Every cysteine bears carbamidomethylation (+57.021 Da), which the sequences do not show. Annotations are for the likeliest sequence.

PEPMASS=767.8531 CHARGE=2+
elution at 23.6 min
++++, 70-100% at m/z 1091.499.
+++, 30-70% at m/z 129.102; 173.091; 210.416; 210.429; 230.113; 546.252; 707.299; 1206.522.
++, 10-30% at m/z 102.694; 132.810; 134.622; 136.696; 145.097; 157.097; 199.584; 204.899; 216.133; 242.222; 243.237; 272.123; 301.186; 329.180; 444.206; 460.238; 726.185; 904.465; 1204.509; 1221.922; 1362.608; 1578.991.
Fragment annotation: y10 = 1091.499 | b3 = 230.113 | y11 = 1206.522 | int GV-CO = 129.102 | b2 = 173.091 | y10(2+) = 546.252 | y6 = 707.299 | a4 = 301.186 | y4 = 460.238 | a2 = 145.097 | y13 = 1362.608 | int GVD = 272.123 | int GV = 157.097 | int SK = 216.133 | b5 = 444.206 | b4 = 329.180
Assignment: TAGVDPSTVSCPSKE
Confidence: high, 90%
PTMs: only the fixed ones | Molecular formula: C62H103N17O26S | Calculated mass: 1533.6981 Da | Share of listed intensity explained: 69% | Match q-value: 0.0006 | Source protein: Uncharacterized protein LOC116304236 (LOC116304236, A0A6P8ISD3)

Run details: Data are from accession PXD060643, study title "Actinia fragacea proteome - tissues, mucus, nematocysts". Species: Actinia fragacea. The enzyme used for digestion was trypsin. Which instrument? Q Exactive HF.